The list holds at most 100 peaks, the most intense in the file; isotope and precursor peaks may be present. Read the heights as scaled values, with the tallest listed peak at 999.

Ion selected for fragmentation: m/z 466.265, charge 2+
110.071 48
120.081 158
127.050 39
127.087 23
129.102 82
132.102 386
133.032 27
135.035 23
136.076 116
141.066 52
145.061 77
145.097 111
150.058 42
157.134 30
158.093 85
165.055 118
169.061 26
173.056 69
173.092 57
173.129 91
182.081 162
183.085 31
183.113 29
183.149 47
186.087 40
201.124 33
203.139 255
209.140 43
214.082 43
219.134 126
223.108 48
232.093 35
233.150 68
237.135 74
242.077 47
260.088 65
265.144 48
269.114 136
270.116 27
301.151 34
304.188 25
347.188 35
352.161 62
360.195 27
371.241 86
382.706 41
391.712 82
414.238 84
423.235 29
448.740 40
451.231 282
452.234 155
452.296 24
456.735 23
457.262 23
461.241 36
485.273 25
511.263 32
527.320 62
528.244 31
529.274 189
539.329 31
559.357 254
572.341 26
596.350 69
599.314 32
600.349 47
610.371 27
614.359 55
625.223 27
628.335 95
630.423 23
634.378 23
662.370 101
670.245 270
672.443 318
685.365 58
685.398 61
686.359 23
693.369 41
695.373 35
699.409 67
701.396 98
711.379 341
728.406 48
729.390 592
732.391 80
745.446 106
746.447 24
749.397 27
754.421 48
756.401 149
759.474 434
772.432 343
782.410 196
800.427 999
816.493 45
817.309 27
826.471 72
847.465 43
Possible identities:
  DGSLRVTAL [99%]
Elemental formula: C39H70N12O14
Calculated monoisotopic mass: 930.5134 Da
Bond coverage: 8 of 8
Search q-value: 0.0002
Source protein: Neurobeachin-like protein 2 (NBEAL2, Q6ZNJ1)
Residues: 2481-2489
Order not shown by the fragments: none
Peak labels:
132.102 → y1
145.061 → a2
145.097 → internal-TA-CO
173.056 → b2
173.092 → internal-TA
173.129 → internal-SL-CO
183.113 → internal-SL-H2O
201.124 → internal-SL
203.139 → y2
232.093 → a3
242.077 → b3-H2O
260.088 → b3
265.144 → b5²⁺
304.188 → y3
391.712 → b8-H2O²⁺
457.262 → precursor-H2O²⁺
511.263 → b5-H2O
529.274 → b5
559.357 → y5
672.443 → y6
701.396 → a7
711.379 → b7-H2O
729.390 → b7
759.474 → y7
772.432 → a8
782.410 → b8-H2O
800.427 → b8
816.493 → y8

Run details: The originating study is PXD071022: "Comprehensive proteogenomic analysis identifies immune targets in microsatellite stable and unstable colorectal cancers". Sample source (organism): Homo sapiens. Sample details: material: primary tumor tissue (colon); clinical group: colorectal adenocarcinoma; extract: HLA class I peptides (W6/32 immunoprecipitation). The workflow contained no protease digestion step. Data acquired on Orbitrap Ascend.